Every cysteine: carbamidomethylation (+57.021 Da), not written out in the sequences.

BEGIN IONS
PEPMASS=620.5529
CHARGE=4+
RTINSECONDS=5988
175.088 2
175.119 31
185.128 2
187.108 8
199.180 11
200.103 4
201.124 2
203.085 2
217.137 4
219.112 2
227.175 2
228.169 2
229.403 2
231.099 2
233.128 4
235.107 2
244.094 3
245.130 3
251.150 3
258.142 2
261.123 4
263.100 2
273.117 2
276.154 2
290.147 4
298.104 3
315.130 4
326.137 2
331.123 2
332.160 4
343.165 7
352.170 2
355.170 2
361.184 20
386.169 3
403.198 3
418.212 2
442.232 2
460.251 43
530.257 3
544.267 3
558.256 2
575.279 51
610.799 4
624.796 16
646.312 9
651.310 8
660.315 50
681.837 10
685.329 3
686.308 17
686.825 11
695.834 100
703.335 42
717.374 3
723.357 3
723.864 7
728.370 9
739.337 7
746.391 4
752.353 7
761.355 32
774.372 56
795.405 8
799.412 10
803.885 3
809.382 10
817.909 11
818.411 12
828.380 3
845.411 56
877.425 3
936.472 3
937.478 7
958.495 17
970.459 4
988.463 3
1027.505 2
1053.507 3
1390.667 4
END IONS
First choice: VKADRDESSPYAAMLAAQDVADR [confident]
Modifications: none
Chemical formula: C103H167N31O38S
Monoisotopic mass: 2478.1809 Da
Protein: Small ribosomal subunit protein uS11 (rps-14, P48150)
Position in protein: 63-85
Species: Caenorhabditis elegans
Order taken from the database: V1-K2, A3-S9, P10-Y11
What each peak is:
ion	m/z
internal-AM-CO	175.088
y1	175.119
internal-LA	185.128
internal-AQ	200.103
internal-AM	203.085
internal-ML-CO	217.137
b2	228.169
internal-PY-CO	233.128
internal-YA	235.107
internal-QD	244.094
internal-ML	245.130
internal-PY	261.123
y2-NH3	273.117
y2	290.147
internal-AQD	315.130
internal-PYA	332.160
y6-H2O++	343.165
y6++	352.170
y3	361.184
internal-AAQD	386.169
internal-PYAA	403.198
y4	460.251
y5-NH3	558.256
y5	575.279
b11++	624.796
b12-H2O++	651.310
b12++	660.315
y6-H2O	685.329
y6-NH3	686.308
b13-H2O++	686.825
b13++	695.834
y6	703.335
b14-H2O++	752.353
b14++	761.355
y7	774.372
b15-NH3++	809.382
y8-NH3	828.380
y8	845.411
y9	958.495
b9-H2O	970.459
b9	988.463
b13	1390.667

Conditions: Origin (species): Caenorhabditis elegans. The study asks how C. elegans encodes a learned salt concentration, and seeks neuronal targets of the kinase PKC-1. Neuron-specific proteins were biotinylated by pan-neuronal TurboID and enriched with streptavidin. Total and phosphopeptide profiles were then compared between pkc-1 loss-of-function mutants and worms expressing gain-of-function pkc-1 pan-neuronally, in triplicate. Experimental condition: material: whole animals, neuronal proteins labelled by TurboID; genotype: pan-neuronal pkc-1(A160E) gain of function; pan-neuronal TurboID; time: young adult; extract: streptavidin-enriched proteins, total peptides. Proteins were digested with trypsin. Fragmentation was carried out by HCD, with Q Exactive HF as the instrument.